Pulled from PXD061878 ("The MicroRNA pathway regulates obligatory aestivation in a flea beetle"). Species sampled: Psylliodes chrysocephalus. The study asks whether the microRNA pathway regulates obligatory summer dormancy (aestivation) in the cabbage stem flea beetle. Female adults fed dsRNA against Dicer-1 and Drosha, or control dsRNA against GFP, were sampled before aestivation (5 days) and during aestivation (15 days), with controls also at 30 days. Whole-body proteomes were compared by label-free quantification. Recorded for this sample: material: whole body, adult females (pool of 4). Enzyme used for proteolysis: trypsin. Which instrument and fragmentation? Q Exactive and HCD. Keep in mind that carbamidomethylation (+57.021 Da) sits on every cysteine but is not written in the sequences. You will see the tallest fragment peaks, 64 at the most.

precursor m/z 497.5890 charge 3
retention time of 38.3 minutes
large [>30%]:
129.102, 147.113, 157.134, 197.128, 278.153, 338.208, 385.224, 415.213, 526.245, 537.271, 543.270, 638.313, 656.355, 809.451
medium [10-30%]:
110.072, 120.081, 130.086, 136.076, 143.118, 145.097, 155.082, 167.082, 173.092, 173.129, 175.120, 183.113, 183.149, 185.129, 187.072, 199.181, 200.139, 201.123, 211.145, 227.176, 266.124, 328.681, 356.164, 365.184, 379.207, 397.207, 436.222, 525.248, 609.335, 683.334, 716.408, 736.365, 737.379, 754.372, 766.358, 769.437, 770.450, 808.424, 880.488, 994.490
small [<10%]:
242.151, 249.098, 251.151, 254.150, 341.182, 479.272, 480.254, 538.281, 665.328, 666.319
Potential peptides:
1. ATNPLGEAVTTASMK (confidence 0.99)
Modifications: none | Theoretical neutral mass: 1489.7446 Da | Mass error: +0.4 ppm | Intensity explained: 33% | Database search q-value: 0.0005 | Source protein: Titin (PSYICH_LOCUS13344, A0A9P0D1M7) | Residues: 2414-2428 | Organism: Psylliodes chrysocephalus | Measured neutral mass: 1489.745 Da
What each peak is: y6 = 638.313 | y1 = 147.113 | y2 = 278.153 | y1-H2O = 129.102 | y5 = 537.271 | y1-NH3 = 130.086 | y7 = 737.379 | y4 = 436.222 | y3 = 365.184 | b7 = 683.334 | b2 = 173.092 | y10 = 994.490 | internal PLGE = 397.207 | a2 = 145.097 | b8 = 754.372 | b8-H2O = 736.365 | y8 = 808.424 | b2-H2O = 155.082 | b7-H2O = 665.328